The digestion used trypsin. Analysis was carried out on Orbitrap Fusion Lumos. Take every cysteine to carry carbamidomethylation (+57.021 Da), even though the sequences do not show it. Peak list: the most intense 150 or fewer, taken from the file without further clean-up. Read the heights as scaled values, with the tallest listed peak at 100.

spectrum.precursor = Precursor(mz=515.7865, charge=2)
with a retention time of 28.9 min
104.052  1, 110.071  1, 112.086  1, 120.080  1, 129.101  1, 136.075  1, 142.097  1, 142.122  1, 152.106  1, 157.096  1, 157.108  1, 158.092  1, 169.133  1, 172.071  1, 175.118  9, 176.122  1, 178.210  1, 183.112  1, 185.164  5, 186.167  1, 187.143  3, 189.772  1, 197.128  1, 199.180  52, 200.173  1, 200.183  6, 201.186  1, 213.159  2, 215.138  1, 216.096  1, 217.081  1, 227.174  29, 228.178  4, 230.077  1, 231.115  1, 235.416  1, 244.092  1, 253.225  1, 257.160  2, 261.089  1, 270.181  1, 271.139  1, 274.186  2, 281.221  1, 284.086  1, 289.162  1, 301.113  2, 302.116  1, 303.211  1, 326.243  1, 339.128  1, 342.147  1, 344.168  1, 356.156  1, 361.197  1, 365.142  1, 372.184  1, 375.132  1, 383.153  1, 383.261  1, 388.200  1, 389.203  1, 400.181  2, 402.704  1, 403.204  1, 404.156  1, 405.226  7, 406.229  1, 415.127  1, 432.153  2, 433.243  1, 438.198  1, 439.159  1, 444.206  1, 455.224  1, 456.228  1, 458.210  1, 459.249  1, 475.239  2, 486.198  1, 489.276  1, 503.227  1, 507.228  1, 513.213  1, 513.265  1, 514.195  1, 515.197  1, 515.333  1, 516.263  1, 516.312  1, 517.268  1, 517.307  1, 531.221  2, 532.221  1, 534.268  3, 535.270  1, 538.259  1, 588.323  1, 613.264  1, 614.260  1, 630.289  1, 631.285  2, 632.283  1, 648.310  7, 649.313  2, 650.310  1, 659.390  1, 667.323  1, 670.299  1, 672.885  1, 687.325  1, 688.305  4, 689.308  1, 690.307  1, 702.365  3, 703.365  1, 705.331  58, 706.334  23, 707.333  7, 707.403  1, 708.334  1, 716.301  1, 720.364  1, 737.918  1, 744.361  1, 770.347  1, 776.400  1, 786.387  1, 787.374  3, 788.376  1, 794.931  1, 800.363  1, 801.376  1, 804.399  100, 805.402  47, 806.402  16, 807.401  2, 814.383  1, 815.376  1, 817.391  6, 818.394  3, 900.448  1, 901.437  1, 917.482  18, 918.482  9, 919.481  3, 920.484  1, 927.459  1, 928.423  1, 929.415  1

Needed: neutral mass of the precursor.
1029.558 Da [(m/z − 1.00728) × 2].

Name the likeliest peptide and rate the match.
ILVGNEMVR - confident, 99%

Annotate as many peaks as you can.
175.12 [y1], 274.19 [y2], 405.23 [y3], 534.27 [y4], 648.31 [y5], 705.33 [y6], 804.40 [y7], 402.70 [y7(2+)], 917.48 [y8], 459.25 [y8(2+)], 227.17 [b2], 326.24 [b3], 383.26 [b4], 157.11 [y1-H2O], 158.09 [y1-NH3], 257.16 [y2-NH3], 388.20 [y3-NH3], 631.29 [y5-NH3], 687.33 [y6-H2O], 688.31 [y6-NH3], 786.39 [y7-H2O], 787.37 [y7-NH3], 900.45 [y8-NH3], 199.18 [a2], 129.10 [internal VG-CO], 157.10 [internal VG], 172.07 [internal GN], 185.16 [internal LV-CO], 213.16 [internal LV], 216.10 [internal NE-CO], 231.12 [internal MV], 244.09 [internal NE], 261.09 [internal EM], 270.18 [internal LVG], 271.14 [internal VGN], 301.11 [internal GNE], 375.13 [internal NEM], 400.18 [internal VGNE], 432.15 [internal GNEM], 104.05 [imm(M)], 112.09 [imm(R-NH3)], 176.12 [y1+i], 186.17 [internal LV-CO+i], 200.18 [a2+i], 201.19 [a2+2i], 228.18 [b2+i], 302.12 [internal GNE+i], 389.20 [y3-NH3+i], 403.20 [y7(2+)+i], 406.23 [y3+i], 535.27 [y4+i], 632.28 [y5-NH3+i], 649.31 [y5+i], 689.31 [y6-NH3+i], 690.31 [y6-NH3+2i], 706.33 [y6+i], 707.33 [y6+2i], 708.33 [y6+3i], 788.38 [y7-NH3+i], 805.40 [y7+i], 806.40 [y7+2i], 807.40 [y7+3i], 918.48 [y8+i], 919.48 [y8+2i], 920.48 [y8+3i]

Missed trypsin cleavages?
None were missed.

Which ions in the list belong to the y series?
y1, y2, y3, y4, y5, y6, y7 and y8.

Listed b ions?
b2, b3 and b4.